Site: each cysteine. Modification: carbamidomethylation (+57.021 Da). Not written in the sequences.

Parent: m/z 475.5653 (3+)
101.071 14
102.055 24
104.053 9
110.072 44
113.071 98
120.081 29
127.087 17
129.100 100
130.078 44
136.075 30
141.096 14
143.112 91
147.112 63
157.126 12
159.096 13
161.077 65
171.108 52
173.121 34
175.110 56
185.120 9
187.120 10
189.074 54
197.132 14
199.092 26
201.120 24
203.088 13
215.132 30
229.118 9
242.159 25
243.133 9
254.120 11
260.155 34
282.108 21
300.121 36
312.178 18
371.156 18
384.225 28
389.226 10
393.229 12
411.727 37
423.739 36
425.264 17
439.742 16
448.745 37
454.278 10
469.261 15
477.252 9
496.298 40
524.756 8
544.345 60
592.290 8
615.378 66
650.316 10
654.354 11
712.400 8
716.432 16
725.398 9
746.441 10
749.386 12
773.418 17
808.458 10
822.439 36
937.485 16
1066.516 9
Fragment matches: 147.112 -> y1+, 454.278 -> y4+, 654.354 -> y6+, 725.398 -> y7+, 822.439 -> y8+, 411.727 -> y8++, 937.485 -> y9+, 1066.516 -> y10+, 524.756 -> y10-H2O++, 161.077 -> a2+, 102.055 -> imm(E), 104.053 -> imm(M), 110.072 -> imm(H)
First choice: GMAVEDPAAEHGLK
ID confidence: 0.99
Modifications: none
Chemical formula: C60H97N17O21S
Theoretical neutral mass: 1423.6766 Da
Precursor mass error: -1.7 ppm
Intensity explained: 20%
Source protein: Lipoxygenase (GSMUA_214390.1, A0A804IAY4)
Residues: 656-669
Neutral mass: 1423.674 Da

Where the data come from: Species: Musa AAB Group. Sample conditions: material: fruit pulp; extract: phenol extraction, ammonium acetate precipitation, tryptic digest. Enzymatic digestion was performed using trypsin. Tandem mass spectra were obtained on Q Exactive.